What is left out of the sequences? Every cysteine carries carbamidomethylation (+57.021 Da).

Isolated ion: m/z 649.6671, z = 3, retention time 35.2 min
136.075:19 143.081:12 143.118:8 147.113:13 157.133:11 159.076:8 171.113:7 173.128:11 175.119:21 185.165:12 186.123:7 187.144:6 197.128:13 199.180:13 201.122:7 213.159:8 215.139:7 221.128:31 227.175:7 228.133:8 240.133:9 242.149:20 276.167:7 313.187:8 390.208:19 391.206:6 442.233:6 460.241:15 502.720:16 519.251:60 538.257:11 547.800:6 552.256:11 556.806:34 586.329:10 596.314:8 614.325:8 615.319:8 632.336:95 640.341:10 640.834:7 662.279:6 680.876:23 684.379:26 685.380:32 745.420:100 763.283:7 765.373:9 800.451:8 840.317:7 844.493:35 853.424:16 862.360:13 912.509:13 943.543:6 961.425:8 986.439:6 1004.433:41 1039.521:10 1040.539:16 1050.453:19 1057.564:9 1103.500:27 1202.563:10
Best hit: AAVAEM[Oxidation]KDGDVVLLENTR, probability 0.99
Modifications: oxidation on M6; Theoretical neutral mass: 1945.9779 Da; Explained intensity: 54%; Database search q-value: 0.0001; Neutral mass: 1945.979 Da
Annotated peaks:
- 175.119: y1+
- 276.167: y2+
- 390.208: y3+
- 519.251: y4+
- 632.336: y5+
- 745.420: y6+
- 844.493: y7+
- 853.424: y15++
- 143.081: b2+
- 242.149: b3+
- 313.187: b4+
- 442.233: b5+
- 1004.433: b10+
- 502.720: b10++
- 1103.500: b11+
- 552.256: b11++
- 1202.563: b12+
- 614.325: y5-H2O+
- 143.118: internal AV-CO
- 171.113: internal AV
- 185.165: internal VL-CO
- 199.180: internal LL-CO
- 213.159: internal VL
- 227.175: internal LL

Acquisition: The digest was prepared with trypsin.